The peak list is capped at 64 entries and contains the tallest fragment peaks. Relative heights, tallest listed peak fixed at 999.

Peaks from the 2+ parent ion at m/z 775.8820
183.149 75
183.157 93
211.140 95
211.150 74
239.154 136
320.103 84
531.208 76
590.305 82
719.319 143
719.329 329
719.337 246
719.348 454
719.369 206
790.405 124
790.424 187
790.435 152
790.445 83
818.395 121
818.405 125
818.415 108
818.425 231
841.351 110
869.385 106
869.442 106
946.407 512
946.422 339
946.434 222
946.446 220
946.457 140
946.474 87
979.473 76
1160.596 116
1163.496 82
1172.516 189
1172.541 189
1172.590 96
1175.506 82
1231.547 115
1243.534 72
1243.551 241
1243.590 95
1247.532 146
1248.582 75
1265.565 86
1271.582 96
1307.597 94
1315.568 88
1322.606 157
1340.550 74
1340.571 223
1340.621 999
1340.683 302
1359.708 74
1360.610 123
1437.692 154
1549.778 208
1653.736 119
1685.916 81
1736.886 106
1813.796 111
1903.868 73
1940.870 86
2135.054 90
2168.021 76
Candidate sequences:
  LPPASSEARNSAFGF 0.90
Formula: C69H103N19O22
Monoisotopic mass: 1549.7525 Da
Mass error: -2.0 ppm
Intensity explained: 22%
Bond coverage: 5 of 14
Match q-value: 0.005
Ions assigned:
183.149  a2
211.140  b2
719.337  y14++
869.442  y8
1172.541  y11
1243.551  y12
1322.606  y13-H2O
1340.621  y13
1437.692  y14

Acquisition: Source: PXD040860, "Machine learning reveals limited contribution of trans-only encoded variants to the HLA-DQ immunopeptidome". The sample analysed here came from Homo sapiens. Recorded for this sample: run type: fraction series; strain: IHW09052; material: HLA-homozygous B lymphoblastoid cells; medium: RPMI with 15% fetal bovine serum and sodium pyruvate; extract: HLA-DQ-bound peptides (SPVL3 antibody affinity eluate); fraction: RP-HPLC fraction 22. Was there a digestion step? No, the peptides were measured without protease treatment. The instrument in this experiment was TripleTOF 5600.